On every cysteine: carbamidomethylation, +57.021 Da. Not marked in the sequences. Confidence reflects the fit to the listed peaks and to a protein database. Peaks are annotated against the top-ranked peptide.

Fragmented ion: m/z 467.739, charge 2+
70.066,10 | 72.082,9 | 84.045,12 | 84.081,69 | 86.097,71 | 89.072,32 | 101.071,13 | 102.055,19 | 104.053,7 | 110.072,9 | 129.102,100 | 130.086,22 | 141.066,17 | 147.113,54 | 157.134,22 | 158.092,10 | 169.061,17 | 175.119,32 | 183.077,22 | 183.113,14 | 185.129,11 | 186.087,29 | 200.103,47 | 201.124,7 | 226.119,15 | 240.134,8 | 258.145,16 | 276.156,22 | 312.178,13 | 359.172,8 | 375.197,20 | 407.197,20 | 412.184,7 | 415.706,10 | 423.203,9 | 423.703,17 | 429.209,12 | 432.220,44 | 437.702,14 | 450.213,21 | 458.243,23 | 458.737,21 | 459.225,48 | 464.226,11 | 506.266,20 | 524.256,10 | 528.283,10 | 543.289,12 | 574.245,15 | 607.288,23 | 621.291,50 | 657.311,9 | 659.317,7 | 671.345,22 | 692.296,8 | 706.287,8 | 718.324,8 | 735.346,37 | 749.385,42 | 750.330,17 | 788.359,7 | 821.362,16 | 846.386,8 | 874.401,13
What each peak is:
mz,ion
147.113,y1 +K
276.156,y2 +E
407.197,y3 +M
506.266,y4 +V
621.291,y5 +D
749.385,y6 +K
375.197,y6++
432.220,y7++ +N
186.087,b2 +AN
429.209,b4 +KD
528.283,b5 +V
659.317,b6 +M
788.359,b7 +E
129.102,y1-H2O
130.086,y1-NH3
258.145,y2-H2O
423.703,y7-NH3++
169.061,b2-NH3
412.184,b4-NH3
158.092,a2
458.737,precursor-H2O++
459.225,precursor-NH3++
72.082,Imm-V
84.045,Imm-E-H2O
84.081,Imm-K-NH3
102.055,Imm-E
104.053,Imm-M
What it could be:
#1 ANKDVMEK	0.99
Mods: none; Molecular formula: C38H67N11O14S; Calculated monoisotopic mass: 933.4590 Da; Backbone bonds with an ion: 7 of 7; Source protein: Hepatoma-derived growth factor-related protein 2 (HDGFL2, Q7Z4V5)

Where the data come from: Biological source: Homo sapiens. Sample details: material: glioblastoma cell line cells. The spectra were recorded with HCD fragmentation.